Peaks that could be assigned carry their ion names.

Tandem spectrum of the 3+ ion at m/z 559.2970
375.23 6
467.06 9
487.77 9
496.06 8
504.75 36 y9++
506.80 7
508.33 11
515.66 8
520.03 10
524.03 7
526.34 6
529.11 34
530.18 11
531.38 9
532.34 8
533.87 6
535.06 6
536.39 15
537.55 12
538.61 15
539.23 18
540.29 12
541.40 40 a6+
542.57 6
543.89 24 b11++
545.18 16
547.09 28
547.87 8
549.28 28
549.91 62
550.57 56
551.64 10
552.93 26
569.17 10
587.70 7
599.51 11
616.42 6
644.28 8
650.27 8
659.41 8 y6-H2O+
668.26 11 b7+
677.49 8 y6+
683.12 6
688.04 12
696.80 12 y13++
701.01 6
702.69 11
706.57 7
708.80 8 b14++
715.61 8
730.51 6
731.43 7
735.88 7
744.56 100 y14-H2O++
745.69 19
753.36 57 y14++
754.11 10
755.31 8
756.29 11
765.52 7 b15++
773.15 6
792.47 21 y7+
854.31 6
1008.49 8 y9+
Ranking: {"AVIATIVSEDSNDTLK": 0.90}
Monoisotopic mass: 1674.8676 Da | Share of listed intensity explained: 35% | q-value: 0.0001

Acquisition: The study covers Bathymodiolus thermophilus and Bathymodiolus azoricus. Sample conditions: material: gill tissue. The peptides come from proteins digested with trypsin. Low-resolution MS/MS; allow 0.5 m/z on fragment masses.